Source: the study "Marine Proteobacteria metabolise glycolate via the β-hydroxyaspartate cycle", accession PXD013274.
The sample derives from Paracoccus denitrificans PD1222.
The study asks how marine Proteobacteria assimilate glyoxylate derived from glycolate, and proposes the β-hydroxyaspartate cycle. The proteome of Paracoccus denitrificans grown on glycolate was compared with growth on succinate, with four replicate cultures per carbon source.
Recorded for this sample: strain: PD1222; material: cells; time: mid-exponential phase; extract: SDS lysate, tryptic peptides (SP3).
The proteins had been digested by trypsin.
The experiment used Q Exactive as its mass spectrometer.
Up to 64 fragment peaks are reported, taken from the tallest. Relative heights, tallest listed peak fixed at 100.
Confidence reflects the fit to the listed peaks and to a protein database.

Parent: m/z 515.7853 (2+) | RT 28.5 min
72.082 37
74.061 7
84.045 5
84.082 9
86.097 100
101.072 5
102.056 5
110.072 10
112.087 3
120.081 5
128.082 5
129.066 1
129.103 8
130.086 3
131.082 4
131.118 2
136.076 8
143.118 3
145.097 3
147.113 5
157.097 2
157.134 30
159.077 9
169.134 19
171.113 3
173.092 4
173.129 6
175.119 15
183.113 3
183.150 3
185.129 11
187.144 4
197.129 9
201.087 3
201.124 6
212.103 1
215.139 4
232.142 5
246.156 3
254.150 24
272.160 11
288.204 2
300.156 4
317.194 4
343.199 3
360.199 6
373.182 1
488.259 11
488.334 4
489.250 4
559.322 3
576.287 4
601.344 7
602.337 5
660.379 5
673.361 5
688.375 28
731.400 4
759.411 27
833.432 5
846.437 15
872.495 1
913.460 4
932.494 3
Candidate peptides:
1. ASLASLQQGR	0.99
Intensity explained: 58%
Cleavages seen: 8 of 9
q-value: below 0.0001
Organism: Paracoccus denitrificans
Order not shown by the fragments: A1-S2
Matched peaks: 84.045: Q-NH3 immonium; 86.097: L/I immonium; 101.072: Q immonium; 112.087: R-NH3 immonium; 131.082: a2; 157.134: LA-CO internal; 159.077: b2; 173.129: SL-CO internal; 175.119: y1; 183.113: SL-H2O internal; 185.129: LA internal; 201.124: SL internal; 232.142: y2; 254.150: b3-H2O; 272.160: b3; 343.199: b4; 360.199: y3; 488.259: y4; 601.344: y5; 688.375: y6; 759.411: y7; 872.495: y8